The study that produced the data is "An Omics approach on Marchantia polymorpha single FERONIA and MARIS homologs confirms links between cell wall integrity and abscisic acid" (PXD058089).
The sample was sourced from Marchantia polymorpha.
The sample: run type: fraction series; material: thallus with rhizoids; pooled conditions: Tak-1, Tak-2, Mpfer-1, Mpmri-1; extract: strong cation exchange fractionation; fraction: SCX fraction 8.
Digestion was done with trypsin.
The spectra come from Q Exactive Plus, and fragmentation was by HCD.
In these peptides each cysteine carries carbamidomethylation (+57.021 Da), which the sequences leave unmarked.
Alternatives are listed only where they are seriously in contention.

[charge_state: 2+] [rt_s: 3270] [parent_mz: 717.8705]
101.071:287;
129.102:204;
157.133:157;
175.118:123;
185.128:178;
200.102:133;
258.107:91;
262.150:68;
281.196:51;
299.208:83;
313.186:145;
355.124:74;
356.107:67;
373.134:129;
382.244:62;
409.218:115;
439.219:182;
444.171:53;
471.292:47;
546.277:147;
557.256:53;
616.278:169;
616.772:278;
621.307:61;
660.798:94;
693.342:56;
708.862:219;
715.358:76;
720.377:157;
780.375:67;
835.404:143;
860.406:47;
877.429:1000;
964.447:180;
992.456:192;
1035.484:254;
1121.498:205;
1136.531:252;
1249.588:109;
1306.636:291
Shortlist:
1. KGLTAEDVNNAFR: 99%
Chemical formula: C61H99N19O21
Mass error: +0.1 ppm
Matched intensity: 32%
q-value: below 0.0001
Protein match: Glyceraldehyde-3-phosphate dehydrogenase (AXG93_812s1060, A0A176VZ06)
Location: 344-356
Measured neutral mass: 1433.726 Da
Residues whose order the peaks leave open: G2-L3, N9-F12
Fragment matches: y_1 (175.118), b_3-18 (281.196), b_3 (299.208), b_4-18 (382.244), b_5 (471.292), y_5 (621.307), prec-18^2 (708.862), b_7 (715.358), y_6 (720.377), y_7 (835.404), y_8 (964.447), y_9 (1035.484), y_10 (1136.531), y_12 (1306.636)
Likely interfering peptide: LAQEDPSFHFSR (2+), giving b_2 (185.128), y_2 (262.150), b_3 (313.186), y_3 (409.218), y_4 (546.277), b_5 (557.256), y_5 (693.342), y_6 (780.375), y_7 (877.429), y_8 (992.456), y_9 (1121.498)